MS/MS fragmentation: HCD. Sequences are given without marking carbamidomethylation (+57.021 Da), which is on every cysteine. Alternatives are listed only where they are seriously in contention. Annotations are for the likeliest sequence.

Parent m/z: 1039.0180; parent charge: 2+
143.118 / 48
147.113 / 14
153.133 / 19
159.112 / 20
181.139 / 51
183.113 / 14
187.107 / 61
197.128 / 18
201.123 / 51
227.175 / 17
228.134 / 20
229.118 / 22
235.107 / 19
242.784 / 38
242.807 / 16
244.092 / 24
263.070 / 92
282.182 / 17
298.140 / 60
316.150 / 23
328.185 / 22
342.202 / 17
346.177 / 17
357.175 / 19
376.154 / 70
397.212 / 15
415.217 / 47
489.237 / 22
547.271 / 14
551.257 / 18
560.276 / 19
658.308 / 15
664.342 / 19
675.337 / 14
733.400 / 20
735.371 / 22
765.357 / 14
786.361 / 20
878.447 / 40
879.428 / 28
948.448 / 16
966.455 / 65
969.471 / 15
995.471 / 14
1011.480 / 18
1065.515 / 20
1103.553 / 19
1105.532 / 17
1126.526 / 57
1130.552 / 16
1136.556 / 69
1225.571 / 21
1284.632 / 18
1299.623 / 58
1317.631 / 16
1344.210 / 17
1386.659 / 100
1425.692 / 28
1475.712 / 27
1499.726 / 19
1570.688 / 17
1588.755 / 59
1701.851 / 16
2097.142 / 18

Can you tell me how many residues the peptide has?
18 residues long.

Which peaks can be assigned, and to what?
147.113 y1, 547.271 y5, 675.337 y6, 966.455 y8, 1065.515 y9, 1136.556 y10, 1299.623 y11, 1386.659 y12, 1499.726 y13, 187.107 b2, 415.217 b4, 658.308 y6-NH3, 786.361 y7-NH3, 948.448 y8-H2O, 282.182 b3-H2O, 397.212 b4-H2O, 560.276 b5-H2O, 159.112 a2, 328.185 int(VLD)

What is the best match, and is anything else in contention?
1. SVLDYLSYAVYQQGDLDK | very strong, 99%

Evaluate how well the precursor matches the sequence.
From the calculated m/z, 1039.0099, an error of +7.8 ppm follows.